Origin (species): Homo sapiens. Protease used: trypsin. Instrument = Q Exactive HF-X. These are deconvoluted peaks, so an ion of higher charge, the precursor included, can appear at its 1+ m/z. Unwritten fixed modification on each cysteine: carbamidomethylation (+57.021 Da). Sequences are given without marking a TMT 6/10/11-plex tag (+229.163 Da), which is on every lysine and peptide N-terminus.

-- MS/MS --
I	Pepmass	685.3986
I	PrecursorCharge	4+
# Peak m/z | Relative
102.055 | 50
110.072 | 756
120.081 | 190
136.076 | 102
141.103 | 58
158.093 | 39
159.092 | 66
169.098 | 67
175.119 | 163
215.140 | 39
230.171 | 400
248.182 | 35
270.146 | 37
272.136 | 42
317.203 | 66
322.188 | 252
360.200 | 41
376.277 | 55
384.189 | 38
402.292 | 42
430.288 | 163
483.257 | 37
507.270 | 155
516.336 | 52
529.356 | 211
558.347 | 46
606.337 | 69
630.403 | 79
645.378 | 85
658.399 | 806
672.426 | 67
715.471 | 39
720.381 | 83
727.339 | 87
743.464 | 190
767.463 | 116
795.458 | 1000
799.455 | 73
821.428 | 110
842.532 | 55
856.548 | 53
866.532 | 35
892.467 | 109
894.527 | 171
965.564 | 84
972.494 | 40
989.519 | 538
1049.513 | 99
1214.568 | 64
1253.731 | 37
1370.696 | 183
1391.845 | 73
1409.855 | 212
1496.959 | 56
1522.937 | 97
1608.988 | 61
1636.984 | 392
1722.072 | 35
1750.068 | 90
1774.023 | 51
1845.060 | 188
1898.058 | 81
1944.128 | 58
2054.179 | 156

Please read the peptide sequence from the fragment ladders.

The precursor appears at m/z 685.3986 with charge 4+; its neutral mass is 2737.565 Da.

Stepping through the y ions from the C-terminus, beginning from water plus a proton (19.018):
y1 175.119: +156.101 = R
y3 360.200: +185.081 = a gap that could be A + N, or G + Q
y4 507.270: +147.070 = F
y5 606.337: +99.067 = V
y6 720.381: +114.044 = N
y7 821.428: +101.047 = T
y8 892.467: +71.039 = A
y9 989.519: +97.052 = P
y? 1774.023: +784.504 = a stretch that the mass alone does not identify
y? 1845.060: +71.037 = A
y? 1944.128: +99.068 = V
What remains between the final y ion and the whole peptide (MH+)? 794.44 = a stretch that the mass alone does not identify

From the N-terminus, the b series, with one proton (1.007) as its origin:
b1 317.203: +316.196 = S with the terminal +229.16
b2 430.288: +113.085 = L/I
b3 529.356: +99.068 = V
b4 658.399: +129.043 = E
b5 795.458: +137.059 = H
b6 894.527: +99.069 = V
b7 965.564: +71.037 = A
b9 1409.855: +444.291 = a gap that could be K(+229.16) + S
b10 1522.937: +113.082 = L/I
b11 1636.984: +114.047 = N
b12 1750.068: +113.084 = L/I

These singly charged ions give only part of the sequence: SLVEHVA<gap 444.291>LNLPATNVF<gap 185.081>R. Read L as L or I.

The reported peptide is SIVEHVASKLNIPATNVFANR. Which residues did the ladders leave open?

SK(tmt) weighs 444.290, for the gap of 444.291.
AN weighs 185.080, for the gap of 185.081.
The peptide's calculated mass is 2737.564 Da.

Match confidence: 0.99
Peak identities:
ion	m/z
b5	795.458
b4	658.399
immonium H	110.072
y9	989.519
intact tag	230.171
b11	1636.984
b9	1409.855
b3	529.356
immonium F	120.081
y15	1845.060
b6	894.527
y1	175.119
b2	430.288
y4	507.270
a5	767.463
y7	821.428
y8	892.467
b10	1522.937
b12	1750.068
b7	965.564
y6	720.381
a4	630.403
b9-H2O	1391.845
y5	606.337
int(PA)	169.098
int(SKLN)	672.426
b1	317.203
a11	1608.988
int(PA-CO)	141.103
y16	1944.128
int(ASK)	516.336
y14	1774.023
immonium E	102.055
y2-NH3	272.136
a2	402.292
y3	360.200
y9-NH3	972.494
y1-NH3	158.093
int(PATN)	384.189
int(PAT)	270.146
int(PATNV)	483.257
a12	1722.072
b12-H2O++	866.532